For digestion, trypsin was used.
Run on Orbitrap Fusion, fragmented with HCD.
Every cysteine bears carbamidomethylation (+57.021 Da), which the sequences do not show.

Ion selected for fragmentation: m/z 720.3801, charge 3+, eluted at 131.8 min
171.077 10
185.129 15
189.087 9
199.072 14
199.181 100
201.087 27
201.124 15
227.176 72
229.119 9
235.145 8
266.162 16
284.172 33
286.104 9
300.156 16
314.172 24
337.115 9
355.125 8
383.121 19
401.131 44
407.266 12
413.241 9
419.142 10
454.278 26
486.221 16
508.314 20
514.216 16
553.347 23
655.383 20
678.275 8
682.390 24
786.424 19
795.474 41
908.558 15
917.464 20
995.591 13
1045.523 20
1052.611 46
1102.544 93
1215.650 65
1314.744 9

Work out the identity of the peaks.
y2 at 284.172, y4 at 454.278, y5 at 553.347, y6 at 682.390, y7 at 795.474, y8 at 908.558, y9 at 995.591, y10 at 1052.611, y12 at 1314.744, b4 at 419.142, y2-18 at 266.162, b2-18 at 199.072, b3-18 at 286.104, b4-18 at 401.131, b5-18 at 514.216, a2 at 189.087, internal IA at 185.129, internal II-28 at 199.181, internal AE at 201.087, internal SI at 201.124, internal II at 227.176, internal DI at 229.119, internal AEV at 300.156, internal IAE at 314.172, internal DIIA at 413.241

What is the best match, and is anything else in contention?
ESSDIIAEVYGSIIEVGIHK
Match confidence: confident
Close rivals: n/a